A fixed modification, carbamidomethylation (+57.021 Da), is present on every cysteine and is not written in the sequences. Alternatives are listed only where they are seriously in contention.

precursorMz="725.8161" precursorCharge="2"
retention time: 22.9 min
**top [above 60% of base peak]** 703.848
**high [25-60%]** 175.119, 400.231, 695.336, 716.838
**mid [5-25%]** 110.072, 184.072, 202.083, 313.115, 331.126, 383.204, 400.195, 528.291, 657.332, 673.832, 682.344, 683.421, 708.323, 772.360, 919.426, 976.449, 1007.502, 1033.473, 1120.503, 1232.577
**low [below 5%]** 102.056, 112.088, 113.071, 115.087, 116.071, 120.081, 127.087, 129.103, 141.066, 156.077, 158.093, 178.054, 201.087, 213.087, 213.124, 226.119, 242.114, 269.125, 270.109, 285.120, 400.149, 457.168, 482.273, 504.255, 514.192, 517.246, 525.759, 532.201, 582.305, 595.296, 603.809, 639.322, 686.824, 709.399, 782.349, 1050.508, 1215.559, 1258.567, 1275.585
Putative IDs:
1) (+43.01)-GTESGGFDEQPQR - 0.80
Identified fragments: 102.056 is E immonium; 112.088 is R-NH3 immonium; 120.081 is F immonium; 158.093 is y1-NH3; 175.119 is y1; 184.072 is b2-H2O; 202.083 is b2; 226.119 is internal-QP; 313.115 is b3-H2O; 331.126 is b3; 383.204 is y3-NH3; 400.149 is b4-H2O; 400.231 is y3; 457.168 is b5-H2O; 514.192 is b6-H2O; 528.291 is y4; 532.201 is b6; 639.322 is y5-H2O; 657.332 is y5; 772.360 is y6; 919.426 is y7; 976.449 is y8; 1033.473 is y9; 1120.503 is y10

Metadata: The sample was sourced from Candidatus Nitrospira inopinata. Protease: trypsin. Run on Q Exactive HF, fragmented with HCD.